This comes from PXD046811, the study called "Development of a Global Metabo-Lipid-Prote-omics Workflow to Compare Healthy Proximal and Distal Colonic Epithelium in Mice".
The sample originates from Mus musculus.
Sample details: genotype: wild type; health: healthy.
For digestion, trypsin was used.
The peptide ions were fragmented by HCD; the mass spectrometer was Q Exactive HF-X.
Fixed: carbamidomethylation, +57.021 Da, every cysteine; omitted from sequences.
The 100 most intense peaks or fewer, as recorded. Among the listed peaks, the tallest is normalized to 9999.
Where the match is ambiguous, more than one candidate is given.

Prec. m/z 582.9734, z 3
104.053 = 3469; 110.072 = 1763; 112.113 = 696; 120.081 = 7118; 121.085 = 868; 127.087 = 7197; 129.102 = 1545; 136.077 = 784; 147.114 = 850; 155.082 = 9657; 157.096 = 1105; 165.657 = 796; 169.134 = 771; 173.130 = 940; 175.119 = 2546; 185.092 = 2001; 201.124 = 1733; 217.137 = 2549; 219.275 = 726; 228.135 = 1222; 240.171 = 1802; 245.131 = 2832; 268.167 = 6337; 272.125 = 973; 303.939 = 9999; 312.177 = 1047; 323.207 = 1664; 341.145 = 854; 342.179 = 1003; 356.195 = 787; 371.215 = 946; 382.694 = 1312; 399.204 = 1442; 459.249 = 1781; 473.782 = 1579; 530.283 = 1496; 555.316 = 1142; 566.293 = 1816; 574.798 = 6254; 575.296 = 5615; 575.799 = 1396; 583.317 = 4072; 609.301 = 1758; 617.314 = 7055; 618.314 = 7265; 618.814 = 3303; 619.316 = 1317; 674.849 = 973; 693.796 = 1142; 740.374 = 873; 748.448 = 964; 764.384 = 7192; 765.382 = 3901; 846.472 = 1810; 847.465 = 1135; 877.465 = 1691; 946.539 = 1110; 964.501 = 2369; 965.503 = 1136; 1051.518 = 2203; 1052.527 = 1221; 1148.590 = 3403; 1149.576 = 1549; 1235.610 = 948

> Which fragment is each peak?
175.119 = y1 +R; 312.177 = y2 +H; 459.249 = y3 +F; 530.283 = y4 +A; 617.314 = y5 +S; 764.384 = y6 +F; 382.694 = y6++; 877.465 = y7 +L; 964.501 = y8 +S; 1051.518 = y9 +S; 1148.590 = y10 +P; 574.798 = y10++; 1235.610 = y11 +S; 618.314 = y11++; 674.849 = y12++ +L; 740.374 = y13++ +M; 155.082 = b2 +GP; 268.167 = b3 +L; 399.204 = b4 +M; 566.293 = y10-NH3++; 609.301 = y11-H2O++; 127.087 = a2; 240.171 = a3; 157.096 = internal SP-CO; 173.130 = internal LS-CO; 185.092 = internal SP; 201.124 = internal LS; 217.137 = internal LM-CO; 245.131 = internal LM; 272.125 = internal SPS; 104.053 = immonium M; 110.072 = immonium H; 120.081 = immonium F; 121.085 = immonium F M+1; 575.296 = y10++ M+1; 575.799 = y10++ M+2; 618.814 = y11++ M+1; 619.316 = y11++ M+2; 765.382 = y6 M+1; 965.503 = y8 M+1; 1052.527 = y9 M+1

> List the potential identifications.
GPLMLSPSSLFSAFHR (confident)

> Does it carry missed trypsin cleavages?
There are none.

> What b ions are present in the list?
b2, b3 and b4.

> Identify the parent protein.
Phosphatidate phosphatase LPIN2 (Lpin2, Q99PI5), residues 758 to 773.

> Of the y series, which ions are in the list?
y1, y2, y3, y4, y5, y6, y7, y8, y9, y10, y11, y12 and y13.